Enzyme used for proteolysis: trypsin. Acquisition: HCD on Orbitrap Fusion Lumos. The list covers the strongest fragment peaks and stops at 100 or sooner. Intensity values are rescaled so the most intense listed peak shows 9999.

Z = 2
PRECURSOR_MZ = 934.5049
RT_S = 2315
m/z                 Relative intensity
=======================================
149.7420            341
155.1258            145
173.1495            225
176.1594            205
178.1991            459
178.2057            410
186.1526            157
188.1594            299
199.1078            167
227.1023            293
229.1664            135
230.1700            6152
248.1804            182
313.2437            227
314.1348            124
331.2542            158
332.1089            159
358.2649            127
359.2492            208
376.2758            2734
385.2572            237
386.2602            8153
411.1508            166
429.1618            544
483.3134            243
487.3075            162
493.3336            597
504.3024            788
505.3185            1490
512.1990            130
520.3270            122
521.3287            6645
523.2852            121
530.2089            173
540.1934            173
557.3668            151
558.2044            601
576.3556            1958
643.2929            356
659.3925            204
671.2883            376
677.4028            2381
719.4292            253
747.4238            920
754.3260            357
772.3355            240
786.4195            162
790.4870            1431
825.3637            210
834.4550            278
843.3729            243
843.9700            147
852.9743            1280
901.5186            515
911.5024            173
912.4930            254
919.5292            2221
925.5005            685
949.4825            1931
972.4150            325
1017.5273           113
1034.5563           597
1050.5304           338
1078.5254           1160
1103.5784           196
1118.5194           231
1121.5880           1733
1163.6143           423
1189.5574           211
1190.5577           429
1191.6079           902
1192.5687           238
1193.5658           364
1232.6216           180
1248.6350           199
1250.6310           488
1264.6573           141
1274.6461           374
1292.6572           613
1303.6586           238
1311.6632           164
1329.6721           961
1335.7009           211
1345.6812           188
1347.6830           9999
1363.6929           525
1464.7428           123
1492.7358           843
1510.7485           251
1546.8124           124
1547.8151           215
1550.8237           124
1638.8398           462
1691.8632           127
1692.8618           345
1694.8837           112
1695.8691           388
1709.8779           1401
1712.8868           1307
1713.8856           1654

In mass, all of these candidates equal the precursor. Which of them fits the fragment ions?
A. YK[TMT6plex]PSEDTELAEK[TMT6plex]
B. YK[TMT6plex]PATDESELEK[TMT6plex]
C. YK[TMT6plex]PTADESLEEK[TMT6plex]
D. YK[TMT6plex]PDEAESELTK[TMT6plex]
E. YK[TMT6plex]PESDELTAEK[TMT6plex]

Pick E, YK[TMT6plex]PESDELTAEK[TMT6plex]. Count the b and y ions that match: 16 for A, 11 for B, 12 for C, 6 for D and 20 for E.

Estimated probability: 99%
Identified fragments: 199.1078 (PE-CO internal); 227.1023 (PE internal); 230.1700 (intact tag); 314.1348 (PES internal); 332.1089 (ESD internal); 358.2649 (y1-H2O); 359.2492 (y1-NH3); 376.2758 (y1); 429.1618 (PESD internal); 487.3075 (y2-H2O); 493.3336 (a2); 504.3024 (b2-NH3); 505.3185 (y2); 521.3287 (b2); 558.2044 (PESDE internal); 576.3556 (y3); 659.3925 (y4-H2O); 671.2883 (PESDEL internal); 677.4028 (y4); 719.4292 (a4); 747.4238 (b4); 790.4870 (y5); 834.4550 (b5); 843.9700 (y11-H2O++); 852.9743 (y11++); 901.5186 (y6-H2O); 919.5292 (y6); 925.5005 (prec-H2O++); 949.4825 (b6); 1017.5273 (y7-NH3); 1034.5563 (y7); 1050.5304 (a7); 1078.5254 (b7); 1103.5784 (y8-H2O); 1121.5880 (y8); 1163.6143 (a8); 1191.6079 (b8); 1232.6216 (y9-H2O); 1250.6310 (y9); 1264.6573 (a9); 1274.6461 (b9-H2O); 1292.6572 (b9); 1329.6721 (y10-H2O); 1335.7009 (a10); 1345.6812 (b10-H2O); 1347.6830 (y10); 1363.6929 (b10); 1464.7428 (a11); 1492.7358 (b11)